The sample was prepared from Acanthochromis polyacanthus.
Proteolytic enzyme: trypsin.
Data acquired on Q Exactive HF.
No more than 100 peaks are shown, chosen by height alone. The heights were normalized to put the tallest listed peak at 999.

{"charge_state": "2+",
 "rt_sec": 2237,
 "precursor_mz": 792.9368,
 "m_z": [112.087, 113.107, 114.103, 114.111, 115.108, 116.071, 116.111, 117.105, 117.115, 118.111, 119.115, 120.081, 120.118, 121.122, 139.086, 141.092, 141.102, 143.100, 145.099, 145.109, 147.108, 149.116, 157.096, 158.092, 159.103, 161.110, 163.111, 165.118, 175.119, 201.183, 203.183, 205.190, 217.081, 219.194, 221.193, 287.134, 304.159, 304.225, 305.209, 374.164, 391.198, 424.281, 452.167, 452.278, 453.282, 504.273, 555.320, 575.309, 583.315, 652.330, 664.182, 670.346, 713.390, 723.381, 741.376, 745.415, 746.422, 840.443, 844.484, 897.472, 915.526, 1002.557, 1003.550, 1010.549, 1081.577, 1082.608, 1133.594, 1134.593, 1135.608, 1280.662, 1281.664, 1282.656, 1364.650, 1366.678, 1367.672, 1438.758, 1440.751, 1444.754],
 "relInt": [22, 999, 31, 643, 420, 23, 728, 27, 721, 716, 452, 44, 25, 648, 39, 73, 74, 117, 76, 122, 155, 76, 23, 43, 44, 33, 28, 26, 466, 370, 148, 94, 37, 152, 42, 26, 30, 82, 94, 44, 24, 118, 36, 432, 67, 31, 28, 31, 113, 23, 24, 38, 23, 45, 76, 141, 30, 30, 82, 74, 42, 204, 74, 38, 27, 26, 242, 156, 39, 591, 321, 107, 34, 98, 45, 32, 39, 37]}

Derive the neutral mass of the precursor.
The m/z less the proton mass (1.00728), all multiplied by 2, is 1583.859 Da.

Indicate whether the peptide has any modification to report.
Yes. What should be reported: an iTRAQ 8-plex tag on the N-terminus.

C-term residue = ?
R, arginine.

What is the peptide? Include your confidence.
[+304.2054]-FMSAVGLALSER
ID confidence: 0.99

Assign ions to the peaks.
| m/z | ion |
|---|---|
| 112.087 | imm(R-NH3) |
| 113.107 | reporter |
| 114.103 | reporter |
| 114.111 | reporter |
| 115.108 | reporter |
| 116.111 | reporter |
| 117.105 | reporter |
| 117.115 | reporter |
| 118.111 | reporter |
| 119.115 | reporter |
| 120.118 | reporter |
| 121.122 | reporter |
| 157.096 | internal VG |
| 158.092 | y1-NH3+ |
| 175.119 | y1+ |
| 217.081 | internal SE |
| 287.134 | y2-NH3+ |
| 304.159 | y2+ |
| 305.209 | cleaved tag |
| 374.164 | y3-NH3+ |
| 391.198 | y3+ |
| 424.281 | a1+ |
| 452.278 | b1+ |
| 453.282 | b1+ isotope |
| 504.273 | y4+ |
| 555.320 | a2+ |
| 575.309 | y5+ |
| 583.315 | b2+ |
| 652.330 | b3-H2O+ |
| 670.346 | b3+ |
| 713.390 | a4+ |
| 723.381 | b4-H2O+ |
| 741.376 | b4+ |
| 745.415 | y7+ |
| 746.422 | y7+ isotope |
| 840.443 | b5+ |
| 844.484 | y8+ |
| 897.472 | b6+ |
| 915.526 | y9+ |
| 1002.557 | y10+ |
| 1010.549 | b7+ |
| 1081.577 | b8+ |
| 1133.594 | y11+ |
| 1134.593 | y11+ isotope |